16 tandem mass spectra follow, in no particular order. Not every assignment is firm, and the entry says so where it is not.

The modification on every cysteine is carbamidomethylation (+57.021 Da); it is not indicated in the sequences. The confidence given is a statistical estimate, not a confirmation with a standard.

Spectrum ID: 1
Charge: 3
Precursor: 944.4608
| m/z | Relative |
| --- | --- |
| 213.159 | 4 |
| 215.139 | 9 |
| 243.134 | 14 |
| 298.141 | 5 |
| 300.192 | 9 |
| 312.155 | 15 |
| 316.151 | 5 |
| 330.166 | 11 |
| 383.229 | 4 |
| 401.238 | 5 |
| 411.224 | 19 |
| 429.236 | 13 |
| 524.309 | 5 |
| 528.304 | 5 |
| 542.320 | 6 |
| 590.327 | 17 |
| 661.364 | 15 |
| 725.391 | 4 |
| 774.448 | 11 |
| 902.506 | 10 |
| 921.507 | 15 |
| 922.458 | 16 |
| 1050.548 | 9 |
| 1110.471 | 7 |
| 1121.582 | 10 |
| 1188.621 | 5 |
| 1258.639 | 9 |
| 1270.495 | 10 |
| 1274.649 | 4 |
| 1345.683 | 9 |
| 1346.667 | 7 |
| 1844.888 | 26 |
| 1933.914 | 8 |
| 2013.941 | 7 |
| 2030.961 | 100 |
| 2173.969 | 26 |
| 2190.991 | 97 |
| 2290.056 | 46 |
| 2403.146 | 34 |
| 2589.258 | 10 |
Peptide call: IESVLVCPNSNCISHAEPVSSSFAVK [high]
Interpreted peaks: 213.159 internal VL | 215.139 a2 | 243.134 b2 | 298.141 internal AEP | 300.192 y3-NH3 | 312.155 b3-H2O | 316.151 internal ESV | 330.166 b3 | 401.238 a4 | 411.224 b4-H2O | 429.236 b4 | 524.309 b5-H2O | 542.320 b5 | 725.391 y7 | 921.507 y9 | 1050.548 y10 | 1121.582 y11 | 1258.639 y12 | 1345.683 y13 | 1933.914 y18 | 2013.941 y19-NH3 | 2030.961 y19 | 2173.969 y20-NH3 | 2190.991 y20 | 2290.056 y21 | 2403.146 y22 | 2589.258 y24

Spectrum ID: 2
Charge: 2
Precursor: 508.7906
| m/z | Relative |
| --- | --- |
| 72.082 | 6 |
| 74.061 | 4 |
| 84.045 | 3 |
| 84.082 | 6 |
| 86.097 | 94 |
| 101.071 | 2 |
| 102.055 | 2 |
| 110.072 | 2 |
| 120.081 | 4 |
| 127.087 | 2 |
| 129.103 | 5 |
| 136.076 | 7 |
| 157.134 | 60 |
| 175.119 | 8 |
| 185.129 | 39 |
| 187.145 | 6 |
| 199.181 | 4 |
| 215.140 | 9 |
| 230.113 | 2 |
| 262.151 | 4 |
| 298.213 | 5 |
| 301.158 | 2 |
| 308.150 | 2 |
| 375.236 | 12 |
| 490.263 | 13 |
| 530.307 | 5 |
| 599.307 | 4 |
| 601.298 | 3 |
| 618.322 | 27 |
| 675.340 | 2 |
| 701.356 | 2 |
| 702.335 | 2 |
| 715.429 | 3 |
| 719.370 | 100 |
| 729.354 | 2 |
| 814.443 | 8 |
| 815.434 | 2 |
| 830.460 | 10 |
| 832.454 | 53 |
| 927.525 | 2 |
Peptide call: ALITQDLSR [high]
Interpreted peaks: 74.061 immonium T | 84.045 immonium Q-NH3 | 86.097 immonium L/I | 101.071 immonium Q | 157.134 a2 | 175.119 y1 | 185.129 b2 | 187.145 internal IT-CO | 215.140 internal IT | 230.113 internal TQ | 262.151 y2 | 298.213 b3 | 375.236 y3 | 490.263 y4 | 601.298 y5-NH3 | 618.322 y5 | 701.356 y6-H2O | 719.370 y6 | 814.443 y7-H2O | 815.434 y7-NH3 | 832.454 y7 | 927.525 y8-H2O

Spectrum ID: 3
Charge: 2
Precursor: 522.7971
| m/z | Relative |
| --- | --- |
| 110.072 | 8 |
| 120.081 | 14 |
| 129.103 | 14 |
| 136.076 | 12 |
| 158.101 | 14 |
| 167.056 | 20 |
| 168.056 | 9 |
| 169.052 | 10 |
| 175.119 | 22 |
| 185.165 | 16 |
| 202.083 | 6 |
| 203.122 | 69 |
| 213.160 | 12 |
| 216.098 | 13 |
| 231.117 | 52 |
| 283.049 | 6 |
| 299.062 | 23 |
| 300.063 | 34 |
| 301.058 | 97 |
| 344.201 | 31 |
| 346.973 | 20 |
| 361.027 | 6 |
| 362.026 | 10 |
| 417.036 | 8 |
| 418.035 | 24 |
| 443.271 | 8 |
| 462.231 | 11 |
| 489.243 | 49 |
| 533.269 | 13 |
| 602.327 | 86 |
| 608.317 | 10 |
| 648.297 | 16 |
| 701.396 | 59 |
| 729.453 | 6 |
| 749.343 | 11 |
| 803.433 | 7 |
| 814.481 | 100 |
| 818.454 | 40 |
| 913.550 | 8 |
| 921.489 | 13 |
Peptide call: MVLVLGQER [high]
Interpreted peaks: 175.119 y1 | 185.165 internal VL-CO | 203.122 a2 | 213.160 internal VL | 231.117 b2 | 344.201 b3 | 443.271 b4 | 489.243 y4 | 602.327 y5 | 701.396 y6 | 814.481 y7 | 913.550 y8

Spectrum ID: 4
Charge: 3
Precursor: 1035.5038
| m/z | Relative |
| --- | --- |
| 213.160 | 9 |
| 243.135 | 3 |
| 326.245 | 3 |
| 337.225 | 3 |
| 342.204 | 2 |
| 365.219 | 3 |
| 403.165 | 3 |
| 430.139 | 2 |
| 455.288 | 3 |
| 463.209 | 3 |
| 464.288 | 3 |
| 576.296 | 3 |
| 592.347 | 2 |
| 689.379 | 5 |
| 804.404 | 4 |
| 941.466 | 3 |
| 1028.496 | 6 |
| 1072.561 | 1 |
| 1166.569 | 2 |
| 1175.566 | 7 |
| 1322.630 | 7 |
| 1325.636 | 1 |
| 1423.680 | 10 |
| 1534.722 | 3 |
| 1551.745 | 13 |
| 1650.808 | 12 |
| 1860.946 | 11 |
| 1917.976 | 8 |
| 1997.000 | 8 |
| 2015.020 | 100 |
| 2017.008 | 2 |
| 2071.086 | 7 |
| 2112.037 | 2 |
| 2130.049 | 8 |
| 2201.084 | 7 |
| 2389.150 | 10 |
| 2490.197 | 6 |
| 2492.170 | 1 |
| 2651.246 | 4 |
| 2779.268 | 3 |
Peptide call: LVIECTGMADPGPIVQTFFSHDILCQR [high]
Interpreted peaks: 213.160 b2 | 243.135 internal IE | 326.245 b3 | 342.204 internal VIE | 365.219 internal PGPI | 403.165 internal IEC | 455.288 b4 | 463.209 y3 | 464.288 internal PGPIV | 576.296 y4 | 592.347 internal PGPIVQ | 689.379 y5 | 804.404 y6 | 941.466 y7 | 1028.496 y8 | 1166.569 y20 2+ | 1175.566 y9 | 1322.630 y10 | 1423.680 y11 | 1534.722 y12-NH3 | 1551.745 y12 | 1650.808 y13 | 1860.946 y15 | 1917.976 y16 | 1997.000 y17-H2O | 2015.020 y17 | 2112.037 y18-H2O | 2130.049 y18 | 2201.084 y19 | 2389.150 y21 | 2490.197 y22 | 2779.268 y24

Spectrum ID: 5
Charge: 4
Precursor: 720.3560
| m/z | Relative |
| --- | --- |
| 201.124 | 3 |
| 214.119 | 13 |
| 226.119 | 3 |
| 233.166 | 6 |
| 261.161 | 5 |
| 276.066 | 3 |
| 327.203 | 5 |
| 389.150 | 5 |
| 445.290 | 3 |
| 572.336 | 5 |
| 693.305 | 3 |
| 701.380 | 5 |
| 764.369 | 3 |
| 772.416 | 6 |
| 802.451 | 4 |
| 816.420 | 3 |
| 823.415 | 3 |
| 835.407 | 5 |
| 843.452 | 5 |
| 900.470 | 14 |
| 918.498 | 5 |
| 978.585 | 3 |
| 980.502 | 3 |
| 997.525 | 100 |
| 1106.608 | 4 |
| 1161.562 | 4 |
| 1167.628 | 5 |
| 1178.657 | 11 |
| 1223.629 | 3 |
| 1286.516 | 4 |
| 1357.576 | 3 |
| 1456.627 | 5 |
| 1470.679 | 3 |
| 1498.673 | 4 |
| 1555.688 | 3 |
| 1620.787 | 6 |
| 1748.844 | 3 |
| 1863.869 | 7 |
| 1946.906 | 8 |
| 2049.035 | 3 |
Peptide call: NVICDIDGVLM(ox)HDNVAVPGAAEFLHR [fairly high]
Interpreted peaks: 214.119 b2 | 226.119 internal PGA | 233.166 internal FL-CO | 261.161 internal FL | 276.066 internal CD | 327.203 b3 | 389.150 internal ICD | 572.336 y4 | 701.380 y5 | 772.416 y6 | 843.452 y7 | 900.470 y8 | 980.502 y9-NH3 | 997.525 y9 | 1167.628 y11 | 1470.679 a13 | 1498.673 b13 | 1863.869 b17-H2O | 2049.035 y19

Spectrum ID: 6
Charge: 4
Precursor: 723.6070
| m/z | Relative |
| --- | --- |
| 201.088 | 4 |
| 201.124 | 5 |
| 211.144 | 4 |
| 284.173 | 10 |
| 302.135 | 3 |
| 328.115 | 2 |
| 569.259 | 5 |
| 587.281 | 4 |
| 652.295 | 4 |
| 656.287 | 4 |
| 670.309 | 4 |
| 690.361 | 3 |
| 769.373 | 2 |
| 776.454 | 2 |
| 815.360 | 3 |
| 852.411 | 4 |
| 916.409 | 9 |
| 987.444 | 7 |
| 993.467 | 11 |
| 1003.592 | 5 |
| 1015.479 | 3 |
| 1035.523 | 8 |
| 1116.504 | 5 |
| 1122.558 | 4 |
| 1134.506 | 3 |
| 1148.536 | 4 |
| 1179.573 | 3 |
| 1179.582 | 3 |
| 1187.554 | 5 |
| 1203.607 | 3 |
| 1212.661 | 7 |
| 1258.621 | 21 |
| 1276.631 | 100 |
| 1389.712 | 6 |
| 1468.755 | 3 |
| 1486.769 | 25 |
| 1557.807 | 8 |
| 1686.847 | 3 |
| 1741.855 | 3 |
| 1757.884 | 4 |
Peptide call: ISPDDGALTYTAEAPLPGSPTHISTDHK [high]
Interpreted peaks: 201.088 internal AE | 201.124 b2 | 211.144 internal PL | 284.173 y2 | 302.135 internal TAE | 328.115 internal PDD | 569.259 internal PDDGAL | 587.281 y5 | 656.287 b7 | 769.373 b8 | 852.411 b9-H2O | 1015.479 b10-H2O | 1035.523 y9 | 1122.558 y10 | 1179.573 y11 | 1187.554 b12-H2O | 1258.621 y12-H2O | 1276.631 y12 | 1389.712 y13 | 1468.755 y14-H2O | 1486.769 y14 | 1557.807 y15 | 1686.847 y16 | 1757.884 y17

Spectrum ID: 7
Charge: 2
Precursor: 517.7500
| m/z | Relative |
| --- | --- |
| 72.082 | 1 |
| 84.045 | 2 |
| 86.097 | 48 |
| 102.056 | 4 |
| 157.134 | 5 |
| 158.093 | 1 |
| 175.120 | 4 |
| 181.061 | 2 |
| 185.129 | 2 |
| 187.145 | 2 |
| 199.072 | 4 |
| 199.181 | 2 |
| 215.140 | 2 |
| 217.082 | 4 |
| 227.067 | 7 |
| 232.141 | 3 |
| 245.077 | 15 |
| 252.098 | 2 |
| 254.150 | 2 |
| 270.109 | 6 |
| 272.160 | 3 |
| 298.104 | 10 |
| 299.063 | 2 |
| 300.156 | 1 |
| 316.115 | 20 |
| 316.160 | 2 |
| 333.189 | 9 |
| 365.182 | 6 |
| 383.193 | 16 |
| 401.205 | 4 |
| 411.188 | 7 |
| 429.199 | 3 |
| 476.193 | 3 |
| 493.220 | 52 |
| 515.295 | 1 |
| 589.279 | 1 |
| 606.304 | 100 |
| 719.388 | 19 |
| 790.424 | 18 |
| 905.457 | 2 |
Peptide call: EDAIICTGR [high]
Interpreted peaks: 84.045 immonium E-H2O | 86.097 immonium L/I | 102.056 a1 | 157.134 internal AI-CO | 158.093 y1-NH3 | 175.120 y1 | 185.129 internal AI | 217.082 a2 | 227.067 b2-H2O | 232.141 y2 | 245.077 b2 | 298.104 b3-H2O | 300.156 internal DAI | 316.115 b3 | 316.160 y3-NH3 | 333.189 y3 | 401.205 a4 | 411.188 b4-H2O | 429.199 b4 | 476.193 y4-NH3 | 493.220 y4 | 589.279 y5-NH3 | 606.304 y5 | 719.388 y6 | 790.424 y7 | 905.457 y8

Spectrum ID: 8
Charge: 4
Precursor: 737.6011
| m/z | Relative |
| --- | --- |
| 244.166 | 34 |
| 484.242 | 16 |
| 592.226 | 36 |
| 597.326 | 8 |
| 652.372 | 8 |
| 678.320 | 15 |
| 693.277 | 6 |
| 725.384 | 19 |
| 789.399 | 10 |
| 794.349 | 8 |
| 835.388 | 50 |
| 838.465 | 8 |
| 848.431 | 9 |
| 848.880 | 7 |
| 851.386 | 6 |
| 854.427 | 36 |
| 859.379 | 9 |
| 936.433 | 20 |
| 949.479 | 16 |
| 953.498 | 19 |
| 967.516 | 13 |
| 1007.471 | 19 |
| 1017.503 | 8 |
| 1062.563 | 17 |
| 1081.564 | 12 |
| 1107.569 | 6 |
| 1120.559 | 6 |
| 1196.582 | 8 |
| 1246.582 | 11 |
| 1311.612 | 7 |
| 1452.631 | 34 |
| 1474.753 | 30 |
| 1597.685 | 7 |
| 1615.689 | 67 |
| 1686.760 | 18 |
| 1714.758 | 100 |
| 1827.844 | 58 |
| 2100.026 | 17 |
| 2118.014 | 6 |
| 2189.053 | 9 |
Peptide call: ATTDKEDAYRDADYVIIATPTDYDPK [fairly high]
Interpreted peaks: 244.166 y2 | 592.226 internal PTDYD | 835.388 y7 | 848.880 b15-H2O 2+ | 936.433 y8 | 1007.471 y9 | 1120.559 y10 | 1452.631 b13 | 1597.685 b14-H2O | 1615.689 b14 | 1686.760 a15 | 1714.758 b15 | 1827.844 b16

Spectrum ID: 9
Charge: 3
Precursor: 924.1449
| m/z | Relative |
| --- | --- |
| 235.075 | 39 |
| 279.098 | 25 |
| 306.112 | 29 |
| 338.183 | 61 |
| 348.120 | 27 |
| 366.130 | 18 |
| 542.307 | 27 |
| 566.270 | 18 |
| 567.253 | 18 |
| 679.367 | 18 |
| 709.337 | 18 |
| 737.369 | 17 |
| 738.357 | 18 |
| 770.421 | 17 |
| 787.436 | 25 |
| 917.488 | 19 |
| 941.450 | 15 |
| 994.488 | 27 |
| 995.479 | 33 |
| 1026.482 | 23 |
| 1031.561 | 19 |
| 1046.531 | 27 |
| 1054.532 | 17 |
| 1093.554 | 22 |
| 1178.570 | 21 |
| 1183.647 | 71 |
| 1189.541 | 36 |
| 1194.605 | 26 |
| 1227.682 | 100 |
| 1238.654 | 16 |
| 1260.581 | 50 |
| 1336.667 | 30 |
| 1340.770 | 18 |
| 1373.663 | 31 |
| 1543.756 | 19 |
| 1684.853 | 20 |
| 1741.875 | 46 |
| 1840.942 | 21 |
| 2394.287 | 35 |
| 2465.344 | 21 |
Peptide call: M(ox)SAAGFTLAGADHAIIPVMLGDAVVAQK [fairly high]
Interpreted peaks: 235.075 b2 | 306.112 b3 | 787.436 y8 | 1031.561 y10 | 1227.682 y12 | 1340.770 y13 | 1543.756 b16 | 2394.287 y24 | 2465.344 y25

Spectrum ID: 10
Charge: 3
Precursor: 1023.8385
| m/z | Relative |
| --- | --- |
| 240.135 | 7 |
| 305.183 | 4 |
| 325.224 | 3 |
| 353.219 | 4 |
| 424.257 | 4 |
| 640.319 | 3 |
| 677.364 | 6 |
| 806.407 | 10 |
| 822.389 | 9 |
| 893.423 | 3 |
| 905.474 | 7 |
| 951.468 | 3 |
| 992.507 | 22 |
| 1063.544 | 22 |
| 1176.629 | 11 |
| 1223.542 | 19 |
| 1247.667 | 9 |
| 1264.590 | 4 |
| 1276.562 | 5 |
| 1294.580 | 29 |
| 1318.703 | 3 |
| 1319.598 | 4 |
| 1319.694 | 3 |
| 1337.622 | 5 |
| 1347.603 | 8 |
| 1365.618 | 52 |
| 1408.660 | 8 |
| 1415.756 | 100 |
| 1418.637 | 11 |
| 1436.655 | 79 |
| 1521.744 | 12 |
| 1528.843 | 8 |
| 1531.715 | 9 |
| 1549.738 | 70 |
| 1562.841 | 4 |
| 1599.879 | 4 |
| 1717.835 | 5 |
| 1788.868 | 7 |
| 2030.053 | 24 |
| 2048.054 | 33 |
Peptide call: GGGRPDMAQAGGTDAAALPQALASVESWVSAK [fairly high]
Interpreted peaks: 305.183 y3 | 677.364 y6 | 806.407 y7 | 905.474 y8 | 992.507 y9 | 1063.544 y10 | 1176.629 y11 | 1247.667 y12

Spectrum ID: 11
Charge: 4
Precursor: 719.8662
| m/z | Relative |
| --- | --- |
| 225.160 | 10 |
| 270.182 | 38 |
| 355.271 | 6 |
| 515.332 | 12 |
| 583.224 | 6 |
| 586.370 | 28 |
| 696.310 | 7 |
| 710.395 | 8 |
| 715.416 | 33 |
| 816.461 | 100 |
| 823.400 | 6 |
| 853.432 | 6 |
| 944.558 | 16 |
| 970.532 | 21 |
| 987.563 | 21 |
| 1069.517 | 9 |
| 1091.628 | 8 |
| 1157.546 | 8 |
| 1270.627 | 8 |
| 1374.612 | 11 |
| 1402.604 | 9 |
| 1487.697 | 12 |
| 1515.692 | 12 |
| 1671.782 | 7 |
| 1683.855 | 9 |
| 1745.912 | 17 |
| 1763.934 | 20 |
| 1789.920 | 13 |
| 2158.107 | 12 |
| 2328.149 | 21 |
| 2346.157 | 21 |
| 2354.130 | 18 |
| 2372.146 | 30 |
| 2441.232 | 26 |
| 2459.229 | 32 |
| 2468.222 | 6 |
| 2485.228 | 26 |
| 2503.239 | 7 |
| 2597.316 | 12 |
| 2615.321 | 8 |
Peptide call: FTAGKGDPLESENVKAVMAEVEAALGSR [low]
Interpreted peaks: 853.432 b25 3+ | 1270.627 b25-H2O 2+ | 2354.130 y23-H2O | 2372.146 y23 | 2597.316 b26-H2O | 2615.321 b26

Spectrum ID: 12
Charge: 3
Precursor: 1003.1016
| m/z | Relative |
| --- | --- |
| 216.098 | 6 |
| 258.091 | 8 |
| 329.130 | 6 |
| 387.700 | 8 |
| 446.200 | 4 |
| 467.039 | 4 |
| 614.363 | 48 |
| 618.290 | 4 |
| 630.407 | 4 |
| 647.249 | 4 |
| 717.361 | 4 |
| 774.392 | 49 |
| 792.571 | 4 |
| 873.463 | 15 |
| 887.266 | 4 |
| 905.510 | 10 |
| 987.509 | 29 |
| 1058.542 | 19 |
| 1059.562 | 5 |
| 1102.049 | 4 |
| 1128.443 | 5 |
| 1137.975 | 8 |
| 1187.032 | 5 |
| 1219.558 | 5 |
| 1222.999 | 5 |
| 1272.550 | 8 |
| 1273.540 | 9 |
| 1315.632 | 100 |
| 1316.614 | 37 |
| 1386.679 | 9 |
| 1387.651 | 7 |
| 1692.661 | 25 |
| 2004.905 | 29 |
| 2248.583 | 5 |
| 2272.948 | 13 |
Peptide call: GGTFTTAVGCHQCEDAPCANVCPTGAIR [fairly high]
Interpreted peaks: 216.098 b3 | 258.091 internal PC | 329.130 internal APC | 387.700 y7 2+ | 446.200 b5-H2O | 614.363 y6 | 618.290 b7-H2O | 717.361 b8-H2O | 774.392 y7 | 873.463 y8 | 987.509 y9 | 1058.542 y10 | 1128.443 y20-NH3 2+ | 1272.550 y23 2+ | 1315.632 y12 | 1386.679 y13 | 1692.661 b16 | 2272.948 y20

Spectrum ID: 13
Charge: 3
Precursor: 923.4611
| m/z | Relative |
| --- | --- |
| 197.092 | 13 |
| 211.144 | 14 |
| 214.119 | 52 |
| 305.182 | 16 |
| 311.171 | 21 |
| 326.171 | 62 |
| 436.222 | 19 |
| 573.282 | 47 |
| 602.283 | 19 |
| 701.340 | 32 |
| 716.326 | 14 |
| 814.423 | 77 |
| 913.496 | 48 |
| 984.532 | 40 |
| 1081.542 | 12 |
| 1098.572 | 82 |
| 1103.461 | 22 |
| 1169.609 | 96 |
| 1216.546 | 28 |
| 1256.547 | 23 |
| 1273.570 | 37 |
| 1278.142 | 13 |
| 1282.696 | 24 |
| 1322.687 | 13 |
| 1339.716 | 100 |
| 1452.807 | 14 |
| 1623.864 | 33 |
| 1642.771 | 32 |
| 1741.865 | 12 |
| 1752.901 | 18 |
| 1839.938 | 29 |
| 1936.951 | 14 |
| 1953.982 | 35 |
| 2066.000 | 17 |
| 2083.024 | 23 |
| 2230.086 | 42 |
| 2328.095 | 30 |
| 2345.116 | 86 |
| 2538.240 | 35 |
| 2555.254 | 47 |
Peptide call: VNPIDFENSEGNLGLANAVLQHMASK [high]
Interpreted peaks: 197.092 b2-NH3 | 211.144 internal PI | 214.119 b2 | 305.182 y3 | 311.171 b3 | 326.171 internal PID | 436.222 y4 | 573.282 y5 | 602.283 internal PIDFE | 701.340 y6 | 716.326 internal PIDFEN | 814.423 y7 | 913.496 y8 | 984.532 y9 | 1081.542 y10-NH3 | 1098.572 y10 | 1169.609 y11 | 1278.142 y24 2+ | 1282.696 y12 | 1322.687 y13-NH3 | 1339.716 y13 | 1452.807 y14 | 1623.864 y16 | 1752.901 y17 | 1839.938 y18 | 1936.951 b19-H2O | 1953.982 y19 | 2066.000 y20-NH3 | 2083.024 y20 | 2230.086 y21 | 2328.095 y22-NH3 | 2345.116 y22 | 2538.240 y24-NH3 | 2555.254 y24

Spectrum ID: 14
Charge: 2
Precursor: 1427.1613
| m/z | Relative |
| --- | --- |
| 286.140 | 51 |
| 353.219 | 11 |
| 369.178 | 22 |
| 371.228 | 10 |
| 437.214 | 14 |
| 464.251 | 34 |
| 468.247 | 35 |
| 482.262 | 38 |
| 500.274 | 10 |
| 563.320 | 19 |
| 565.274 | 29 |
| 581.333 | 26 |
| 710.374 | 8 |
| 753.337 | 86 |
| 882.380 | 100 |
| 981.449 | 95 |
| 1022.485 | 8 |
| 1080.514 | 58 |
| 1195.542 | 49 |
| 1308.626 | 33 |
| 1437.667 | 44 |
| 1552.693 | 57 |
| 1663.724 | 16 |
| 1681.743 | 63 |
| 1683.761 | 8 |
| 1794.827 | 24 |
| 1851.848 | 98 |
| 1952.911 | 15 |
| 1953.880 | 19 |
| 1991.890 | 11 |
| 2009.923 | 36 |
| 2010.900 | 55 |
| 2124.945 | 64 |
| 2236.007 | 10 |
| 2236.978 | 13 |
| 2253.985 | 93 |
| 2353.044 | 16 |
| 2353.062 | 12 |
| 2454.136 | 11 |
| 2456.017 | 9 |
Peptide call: EGVITVEDGTGLEDELDVVEGMQFDR as its M+1 isotope [fairly high]
Interpreted peaks: 286.140 b3 | 371.228 internal GVIT | 437.214 y3 | 482.262 b5-H2O | 500.274 b5 | 565.274 y4 | 581.333 b6-H2O | 710.374 b7-H2O | 753.337 y6 | 882.380 y7 | 981.449 y8 | 1080.514 y9 | 1195.542 y10 | 1308.626 y11 | 1437.667 y12 | 1552.693 y13 | 1663.724 y14-H2O | 1681.743 y14 | 1794.827 y15 | 1851.848 y16 | 1952.911 y17 | 1991.890 y18-H2O | 2009.923 y18 | 2124.945 y19 | 2236.978 y20-NH3 | 2253.985 y20 | 2353.044 y21 | 2454.136 y22

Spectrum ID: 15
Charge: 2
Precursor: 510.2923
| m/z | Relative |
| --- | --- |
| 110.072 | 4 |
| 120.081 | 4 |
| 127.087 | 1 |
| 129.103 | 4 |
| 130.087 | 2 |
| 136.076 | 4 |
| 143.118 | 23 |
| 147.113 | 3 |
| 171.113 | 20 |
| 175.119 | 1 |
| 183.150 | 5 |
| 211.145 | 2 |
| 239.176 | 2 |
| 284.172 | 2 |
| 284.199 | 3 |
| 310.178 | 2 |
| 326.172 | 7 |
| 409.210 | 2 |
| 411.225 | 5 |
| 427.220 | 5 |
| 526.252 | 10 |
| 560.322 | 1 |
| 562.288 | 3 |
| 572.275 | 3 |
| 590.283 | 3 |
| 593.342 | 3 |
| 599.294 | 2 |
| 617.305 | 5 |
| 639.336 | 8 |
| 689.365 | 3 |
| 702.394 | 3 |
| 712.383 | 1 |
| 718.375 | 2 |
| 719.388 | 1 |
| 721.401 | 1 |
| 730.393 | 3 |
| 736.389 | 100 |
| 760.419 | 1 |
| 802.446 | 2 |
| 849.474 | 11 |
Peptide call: GILPIDTYK [high]
Interpreted peaks: 129.103 y1-H2O | 130.087 y1-NH3 | 136.076 immonium Y | 143.118 a2 | 147.113 y1 | 171.113 b2 | 183.150 internal LP-CO | 211.145 internal LP | 284.199 b3 | 310.178 y2 | 326.172 internal PID | 411.225 y3 | 427.220 internal PIDT | 526.252 y4 | 590.283 internal PIDTY | 639.336 y5 | 718.375 y6-H2O | 736.389 y6 | 849.474 y7

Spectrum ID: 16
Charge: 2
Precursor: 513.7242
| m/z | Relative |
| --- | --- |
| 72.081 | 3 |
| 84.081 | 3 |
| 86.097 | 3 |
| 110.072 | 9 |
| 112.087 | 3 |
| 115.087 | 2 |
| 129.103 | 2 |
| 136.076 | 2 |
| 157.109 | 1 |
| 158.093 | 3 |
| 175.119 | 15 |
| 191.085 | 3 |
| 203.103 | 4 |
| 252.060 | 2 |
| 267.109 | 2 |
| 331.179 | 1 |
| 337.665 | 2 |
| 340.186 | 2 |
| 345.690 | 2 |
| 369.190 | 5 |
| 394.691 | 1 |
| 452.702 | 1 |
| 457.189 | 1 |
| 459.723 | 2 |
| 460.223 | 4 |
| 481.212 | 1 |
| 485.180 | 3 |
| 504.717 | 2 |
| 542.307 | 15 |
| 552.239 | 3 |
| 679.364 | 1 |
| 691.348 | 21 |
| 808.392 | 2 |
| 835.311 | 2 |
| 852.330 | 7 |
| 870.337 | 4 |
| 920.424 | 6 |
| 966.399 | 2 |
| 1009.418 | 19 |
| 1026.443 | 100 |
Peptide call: RECFSGDR [fairly high]
Interpreted peaks: 112.087 immonium R-NH3 | 157.109 y1-H2O | 158.093 y1-NH3 | 175.119 y1 | 504.717 precursor-H2O 2+ | 835.311 b7-NH3 | 852.330 b7 | 870.337 y7 | 1026.443 precursor

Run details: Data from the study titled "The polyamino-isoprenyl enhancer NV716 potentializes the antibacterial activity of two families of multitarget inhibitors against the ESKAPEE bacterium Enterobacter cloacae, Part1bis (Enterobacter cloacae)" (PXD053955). Material from Enterobacter cloacae was analysed. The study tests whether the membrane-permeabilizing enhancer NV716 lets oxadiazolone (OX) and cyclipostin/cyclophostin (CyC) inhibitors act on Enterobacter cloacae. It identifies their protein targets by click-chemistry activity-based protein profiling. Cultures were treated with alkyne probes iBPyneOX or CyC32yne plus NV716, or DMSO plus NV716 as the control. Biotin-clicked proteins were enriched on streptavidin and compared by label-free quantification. Proteins were subjected to digestion with trypsin. Acquisition was done on Q Exactive Plus. Processing: isotope clusters collapsed and converted to charge 1; other peaks left as measured.